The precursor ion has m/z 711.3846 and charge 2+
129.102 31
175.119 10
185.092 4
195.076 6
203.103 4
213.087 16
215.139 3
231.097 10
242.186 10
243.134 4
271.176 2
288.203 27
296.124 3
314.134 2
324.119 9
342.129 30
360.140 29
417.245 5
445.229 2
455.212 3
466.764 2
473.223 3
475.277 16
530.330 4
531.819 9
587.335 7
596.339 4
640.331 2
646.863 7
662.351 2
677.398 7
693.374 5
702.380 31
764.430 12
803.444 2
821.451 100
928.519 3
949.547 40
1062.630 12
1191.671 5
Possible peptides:
  ETELKGSFIELR (confidence 99%)
Modified residues: none
Chemical formula: C63H104N16O21
Monoisotopic mass: 1420.7562 Da
Precursor mass error: -1.1 ppm
Share of listed intensity explained: 86%
Bonds covered: 11 of 11
Interpreted peaks: 175.12 -> y1 +R; 288.20 -> y2 +L; 417.25 -> y3 +E; 530.33 -> y4 +I; 677.40 -> y5 +F; 764.43 -> y6 +S; 821.45 -> y7 +G; 949.55 -> y8 +K; 475.28 -> y8(2+); 1062.63 -> y9 +L; 531.82 -> y9(2+); 1191.67 -> y10 +E; 596.34 -> y10(2+); 646.86 -> y11(2+) +T; 231.10 -> b2 +ET; 360.14 -> b3 +E; 473.22 -> b4 +L; 271.18 -> y2-NH3; 803.44 -> y7-H2O; 466.76 -> y8-NH3(2+); 587.34 -> y10-H2O(2+); 213.09 -> b2-H2O; 342.13 -> b3-H2O; 455.21 -> b4-H2O; 640.33 -> b6-H2O; 203.10 -> a2; 445.23 -> a4; 702.38 -> parent-H2O(2+); 215.14 -> int EL-CO; 242.19 -> int LK; 243.13 -> int EL

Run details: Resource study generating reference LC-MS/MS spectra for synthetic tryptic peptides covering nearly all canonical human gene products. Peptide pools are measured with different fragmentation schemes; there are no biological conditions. Fragmentation used: HCD. Sample: chemically synthesised peptides.